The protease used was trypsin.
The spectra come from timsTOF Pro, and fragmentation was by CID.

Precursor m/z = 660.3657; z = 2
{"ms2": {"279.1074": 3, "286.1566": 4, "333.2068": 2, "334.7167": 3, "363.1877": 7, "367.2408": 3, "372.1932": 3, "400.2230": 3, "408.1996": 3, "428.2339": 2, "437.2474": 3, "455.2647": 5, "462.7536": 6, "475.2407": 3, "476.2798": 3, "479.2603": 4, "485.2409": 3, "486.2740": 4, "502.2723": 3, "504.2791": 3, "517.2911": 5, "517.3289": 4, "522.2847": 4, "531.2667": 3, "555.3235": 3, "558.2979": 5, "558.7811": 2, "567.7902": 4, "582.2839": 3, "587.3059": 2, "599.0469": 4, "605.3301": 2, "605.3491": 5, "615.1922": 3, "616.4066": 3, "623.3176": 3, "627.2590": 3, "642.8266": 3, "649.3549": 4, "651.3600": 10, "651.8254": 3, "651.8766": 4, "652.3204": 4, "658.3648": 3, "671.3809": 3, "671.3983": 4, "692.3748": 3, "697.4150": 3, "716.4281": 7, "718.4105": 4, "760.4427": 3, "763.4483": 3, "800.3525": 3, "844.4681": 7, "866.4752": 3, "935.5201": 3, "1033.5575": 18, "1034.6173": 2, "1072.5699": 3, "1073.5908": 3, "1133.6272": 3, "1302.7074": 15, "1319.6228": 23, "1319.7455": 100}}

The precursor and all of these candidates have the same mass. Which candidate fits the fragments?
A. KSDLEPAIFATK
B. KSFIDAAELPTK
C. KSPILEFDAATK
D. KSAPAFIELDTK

Choice D (KSAPAFIELDTK). The counts of b and y ions that match are 2 for A, 5 for B, 4 for C and 9 for D.

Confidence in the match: 99%
Explained peaks:
  363.19 y3
  437.25 b5-H2O
  455.26 b5
  476.28 y4
  517.29 y9++
  587.31 b11++
  605.33 y5
  651.36 prec-H2O++
  697.42 b7-H2O
  718.41 y6
  844.47 b8
  1033.56 y9
  1072.57 b10